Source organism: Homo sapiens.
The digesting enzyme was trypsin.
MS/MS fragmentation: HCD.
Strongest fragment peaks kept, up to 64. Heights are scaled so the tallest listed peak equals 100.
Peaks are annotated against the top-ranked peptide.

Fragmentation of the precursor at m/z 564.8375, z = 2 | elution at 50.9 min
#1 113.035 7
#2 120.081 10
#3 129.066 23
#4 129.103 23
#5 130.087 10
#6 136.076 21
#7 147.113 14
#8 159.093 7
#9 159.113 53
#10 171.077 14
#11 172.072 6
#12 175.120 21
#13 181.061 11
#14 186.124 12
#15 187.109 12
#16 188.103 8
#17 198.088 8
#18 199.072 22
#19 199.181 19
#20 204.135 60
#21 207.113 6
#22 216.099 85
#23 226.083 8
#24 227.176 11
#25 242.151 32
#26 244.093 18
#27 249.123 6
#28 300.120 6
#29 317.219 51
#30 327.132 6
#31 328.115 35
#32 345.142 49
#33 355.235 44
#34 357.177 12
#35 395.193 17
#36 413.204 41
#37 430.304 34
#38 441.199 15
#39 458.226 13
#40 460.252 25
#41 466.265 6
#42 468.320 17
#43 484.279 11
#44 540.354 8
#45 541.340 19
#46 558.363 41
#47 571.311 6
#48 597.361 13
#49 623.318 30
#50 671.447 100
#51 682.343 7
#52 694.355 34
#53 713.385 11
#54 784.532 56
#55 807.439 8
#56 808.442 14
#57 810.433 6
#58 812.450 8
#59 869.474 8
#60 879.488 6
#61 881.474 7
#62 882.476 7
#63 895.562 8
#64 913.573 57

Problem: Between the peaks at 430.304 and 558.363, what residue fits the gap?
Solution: That is a gap of 128.059, so it matches glutamine (Q) (residue mass 128.059).

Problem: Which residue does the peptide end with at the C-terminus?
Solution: Lysine, K.

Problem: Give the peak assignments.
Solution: 129.10 is y1-H2O+; 130.09 is y1-NH3+; 147.11 is y1+; 186.12 is y2-H2O+; 187.11 is y2-NH3+; 188.10 is a2+; 198.09 is b2-H2O+; 199.07 is b2-NH3+; 199.18 is internal LL-CO; 204.14 is y2+; 216.10 is b2+; 226.08 is internal NE-H2O; 227.18 is internal LL; 242.15 is internal LQ; 244.09 is internal NE; 317.22 is y3+; 327.13 is b3-H2O+; 328.12 is b3-NH3+; 345.14 is b3+; 355.24 is internal LLQ; 357.18 is internal NEL; 430.30 is y4+; 441.20 is b4-NH3+; 458.23 is b4+; 468.32 is internal LLQI; 484.28 is internal ELLQ; 541.34 is y5-NH3+; 558.36 is y5+; 571.31 is b5+; 671.45 is y6+; 682.34 is b6-NH3+; 784.53 is y7+; 812.45 is b7+; 895.56 is y8-H2O+; 913.57 is y8+

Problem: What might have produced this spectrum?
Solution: TNELLQIIGK
Estimated probability: 99%

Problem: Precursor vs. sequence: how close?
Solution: Against the calculated m/z of 564.8348, the error is +4.8 ppm.